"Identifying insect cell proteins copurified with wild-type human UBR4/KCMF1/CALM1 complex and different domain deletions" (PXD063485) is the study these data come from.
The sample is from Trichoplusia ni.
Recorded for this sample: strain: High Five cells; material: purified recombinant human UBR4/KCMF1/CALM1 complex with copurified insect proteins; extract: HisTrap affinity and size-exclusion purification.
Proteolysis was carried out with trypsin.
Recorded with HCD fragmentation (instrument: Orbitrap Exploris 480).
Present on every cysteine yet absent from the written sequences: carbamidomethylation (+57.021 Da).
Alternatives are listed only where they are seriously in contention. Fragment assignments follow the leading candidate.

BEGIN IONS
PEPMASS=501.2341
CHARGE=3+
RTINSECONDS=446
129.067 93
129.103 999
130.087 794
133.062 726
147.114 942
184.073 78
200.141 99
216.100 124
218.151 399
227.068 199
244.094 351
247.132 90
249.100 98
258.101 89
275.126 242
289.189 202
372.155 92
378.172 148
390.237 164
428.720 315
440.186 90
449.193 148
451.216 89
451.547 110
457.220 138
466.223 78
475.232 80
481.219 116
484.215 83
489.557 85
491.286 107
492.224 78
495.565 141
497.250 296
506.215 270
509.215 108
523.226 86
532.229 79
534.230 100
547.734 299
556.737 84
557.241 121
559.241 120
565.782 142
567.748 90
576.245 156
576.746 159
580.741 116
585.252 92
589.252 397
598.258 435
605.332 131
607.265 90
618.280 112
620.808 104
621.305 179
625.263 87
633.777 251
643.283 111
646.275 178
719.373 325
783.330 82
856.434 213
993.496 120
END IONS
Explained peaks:
mz,ion
147.114,y1 +K
218.151,y2 +A
289.189,y3 +A
390.237,y4 +T
491.286,y5 +T
605.332,y6 +N
719.373,y7 +N
856.434,y8 +H
428.720,y8++
993.496,y9 +H
497.250,y9++
565.782,y10++ +H
244.094,b2 +DQ
372.155,b3 +Q
509.215,b4 +H
646.275,b5 +H
783.330,b6 +H
449.193,b7++ +N
506.215,b8++ +N
556.737,b9++ +T
607.265,b10++ +T
129.103,y1-H2O
130.087,y1-NH3
200.141,y2-H2O
620.808,y11-H2O++
227.068,b2-NH3
440.186,b7-H2O++
547.734,b9-H2O++
598.258,b10-H2O++
633.777,b11-H2O++
216.100,a2
481.219,a4
618.280,a5
495.565,precursor-NH3+++
247.132,HH-CO internal
275.126,HH internal
Peptide candidates:
- DQQHHHNNTTAAK (prob. 99%)
Modified residues: none | Theoretical neutral mass: 1500.6818 Da | Mass error: -0.9 ppm | Explained intensity: 70% | Protein: Ankyrin repeat domain-containing protein 17 isoform X1 (LOC113496677, A0A7E5VUF2) | Species: Trichoplusia ni | Observed mass: 1500.680 Da | Residues the ladder does not order: D1-Q2